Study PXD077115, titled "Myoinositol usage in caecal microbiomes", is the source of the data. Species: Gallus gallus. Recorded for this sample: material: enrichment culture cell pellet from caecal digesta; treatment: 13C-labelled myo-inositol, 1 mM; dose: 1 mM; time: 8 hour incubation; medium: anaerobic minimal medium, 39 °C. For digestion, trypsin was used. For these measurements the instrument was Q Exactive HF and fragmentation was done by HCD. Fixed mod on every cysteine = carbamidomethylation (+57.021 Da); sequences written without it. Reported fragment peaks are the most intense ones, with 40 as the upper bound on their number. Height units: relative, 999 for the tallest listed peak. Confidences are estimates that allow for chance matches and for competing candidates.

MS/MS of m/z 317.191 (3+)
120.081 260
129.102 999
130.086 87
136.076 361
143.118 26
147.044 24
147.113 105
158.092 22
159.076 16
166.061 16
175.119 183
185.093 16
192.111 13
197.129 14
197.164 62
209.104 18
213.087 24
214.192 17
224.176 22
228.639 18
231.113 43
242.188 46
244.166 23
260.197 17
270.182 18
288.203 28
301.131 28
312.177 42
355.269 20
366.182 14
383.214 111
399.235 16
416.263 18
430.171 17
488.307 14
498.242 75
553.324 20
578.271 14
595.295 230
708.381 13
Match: IKIPDAHR
Confidence: high, 98%
Lower-ranked matches: none found
Theoretical neutral mass: 948.5505 Da
Share of listed intensity explained: 26%
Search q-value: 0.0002
Source protein: WD repeat-containing protein 1 (WDR1, O93277)
Protein positions: 570-577
Taxon: Gallus gallus
Stretches of unproven order: I1-K2
Fragment ions: 158.092 y1-NH3; 175.119 y1; 192.111 y3^2; 214.192 a2; 224.176 b2-H2O; 242.188 b2; 312.177 y2; 355.269 b3; 383.214 y3; 498.242 y4; 578.271 y5-NH3; 595.295 y5; 708.381 y6